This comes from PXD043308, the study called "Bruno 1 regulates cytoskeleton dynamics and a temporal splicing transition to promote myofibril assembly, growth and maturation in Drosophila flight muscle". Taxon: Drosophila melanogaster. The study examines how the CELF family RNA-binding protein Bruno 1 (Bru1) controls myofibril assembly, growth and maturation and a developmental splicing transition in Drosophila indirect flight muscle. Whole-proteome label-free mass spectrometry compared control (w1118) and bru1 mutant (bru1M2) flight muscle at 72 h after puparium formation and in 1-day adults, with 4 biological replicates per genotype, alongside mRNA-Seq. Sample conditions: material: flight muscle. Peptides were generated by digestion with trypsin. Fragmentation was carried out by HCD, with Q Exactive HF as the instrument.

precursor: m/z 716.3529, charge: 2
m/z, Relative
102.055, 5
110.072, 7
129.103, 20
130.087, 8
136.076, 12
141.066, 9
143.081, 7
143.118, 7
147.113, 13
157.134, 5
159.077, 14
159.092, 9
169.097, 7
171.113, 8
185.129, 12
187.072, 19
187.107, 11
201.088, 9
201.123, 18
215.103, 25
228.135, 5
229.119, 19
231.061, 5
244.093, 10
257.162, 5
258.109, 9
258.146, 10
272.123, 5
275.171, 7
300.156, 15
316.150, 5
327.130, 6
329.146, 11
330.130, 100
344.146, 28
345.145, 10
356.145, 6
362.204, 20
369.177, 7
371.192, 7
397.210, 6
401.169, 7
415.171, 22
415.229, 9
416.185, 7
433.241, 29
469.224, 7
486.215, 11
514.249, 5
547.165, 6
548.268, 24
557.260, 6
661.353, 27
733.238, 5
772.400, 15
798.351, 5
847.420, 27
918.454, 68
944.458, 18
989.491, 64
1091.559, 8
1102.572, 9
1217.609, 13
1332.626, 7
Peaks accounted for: y1 +K at 147.11, y2 +Q at 275.17, y3 +S at 362.20, y4 +A at 433.24, y5 +D at 548.27, y6 +L at 661.35, y7 +E[Carbamidomethyl] at 847.42, y8 +A at 918.45, y9 +A at 989.49, y10 +L at 1102.57, y11 +D at 1217.61, y12 +D at 1332.63, b2 +VD at 215.10, b3 +D at 330.13, b5 +LA at 514.25, y1-H2O at 129.10, y1-NH3 at 130.09, y2-H2O at 257.16, y2-NH3 at 258.15, y4-H2O at 415.23, a2 at 187.11, internal AS-H2O at 141.07, internal AA at 143.08, internal LA-CO at 157.13, internal AS at 159.08, internal LA at 185.13, internal DA at 187.07, internal DL-CO at 201.12, internal DL at 229.12, internal DD at 231.06, internal AE[Carbamidomethyl] at 258.11, internal E[Carbamidomethyl]L at 300.16, internal AAE[Carbamidomethyl] at 329.15, internal DDL at 344.15, internal AE[Carbamidomethyl]L at 371.19
Proposed sequence: VDDLAAE[Carbamidomethyl]LDASQK (prob. 90%)
Modified residues: carbamidomethylation on E7
Formula: C59H98N16O25
Monoisotopic mass: 1430.6889 Da
Mass error: +1.6 ppm
Explained intensity: 74%
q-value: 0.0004
Observed mass: 1430.691 Da